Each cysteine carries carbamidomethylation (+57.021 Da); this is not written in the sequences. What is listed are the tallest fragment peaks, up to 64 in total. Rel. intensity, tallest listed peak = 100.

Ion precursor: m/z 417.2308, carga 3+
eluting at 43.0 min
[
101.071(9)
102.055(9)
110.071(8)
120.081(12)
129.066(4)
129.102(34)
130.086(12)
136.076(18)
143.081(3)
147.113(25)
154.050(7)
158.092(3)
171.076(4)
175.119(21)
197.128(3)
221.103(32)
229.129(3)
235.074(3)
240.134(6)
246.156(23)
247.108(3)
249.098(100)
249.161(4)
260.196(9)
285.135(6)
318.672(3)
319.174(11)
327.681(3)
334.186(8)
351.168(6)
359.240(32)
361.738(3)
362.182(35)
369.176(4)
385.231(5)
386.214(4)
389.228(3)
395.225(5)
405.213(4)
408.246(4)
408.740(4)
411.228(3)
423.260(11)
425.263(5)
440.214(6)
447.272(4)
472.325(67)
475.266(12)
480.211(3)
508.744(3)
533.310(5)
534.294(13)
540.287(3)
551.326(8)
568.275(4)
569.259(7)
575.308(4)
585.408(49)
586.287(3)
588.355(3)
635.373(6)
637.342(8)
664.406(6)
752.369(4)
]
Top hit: QKEAELQYIK
Confidence: almost certain, 99%
Alternative assignments: none in contention
Chemical formula: C56H92N14O18
Mass error: -0.7 ppm
Cleavages seen: 5 of 9
Neutral mass: 1248.671 Da
Annotation:
[
101.071(9) [a1]
102.055(9) [imm. E]
110.071(8) [?]
120.081(12) [b2-H2O 2+]
129.066(4) [?]
129.102(34) [y1-H2O]
130.086(12) [y1-NH3]
136.076(18) [imm. Y]
143.081(3) [?]
147.113(25) [y1]
154.050(7) [?]
158.092(3) [?]
171.076(4) [?]
175.119(21) [?]
197.128(3) [?]
221.103(32) [?]
229.129(3) [?]
235.074(3) [?]
240.134(6) [b2-NH3]
246.156(23) [?]
247.108(3) [?]
249.098(100) [?]
249.161(4) [?]
260.196(9) [y2]
285.135(6) [b5-NH3 2+]
318.672(3) [?]
319.174(11) [?]
327.681(3) [?]
334.186(8) [?]
351.168(6) [?]
359.240(32) [?]
361.738(3) [?]
362.182(35) [?]
369.176(4) [b3-NH3]
385.231(5) [?]
386.214(4) [?]
389.228(3) [?]
395.225(5) [?]
405.213(4) [b7-H2O 2+]
408.246(4) [?]
408.740(4) [?]
411.228(3) [precursor-H2O 3+]
423.260(11) [y3]
425.263(5) [?]
440.214(6) [b4-NH3]
447.272(4) [?]
472.325(67) [?]
475.266(12) [?]
480.211(3) [?]
508.744(3) [?]
533.310(5) [y4-H2O]
534.294(13) [y4-NH3]
540.287(3) [?]
551.326(8) [y4]
568.275(4) [b5-H2O]
569.259(7) [b5-NH3]
575.308(4) [?]
585.408(49) [?]
586.287(3) [b5]
588.355(3) [?]
635.373(6) [?]
637.342(8) [?]
664.406(6) [y5]
752.369(4) [?]
]
Apparently also in the isolation window: SM[+15.9949]YTDPDHLR, 3+, precursor 417.52. Ions: y1 (175.119); b2 (235.074); y3 (425.263); y4 (540.287); y5 (637.342); y6 (752.369)

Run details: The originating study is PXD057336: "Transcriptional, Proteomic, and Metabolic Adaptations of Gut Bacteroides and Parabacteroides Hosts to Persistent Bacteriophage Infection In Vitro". Peptides were produced with trypsin as the protease. Run on Orbitrap Exploris 480, fragmented with HCD.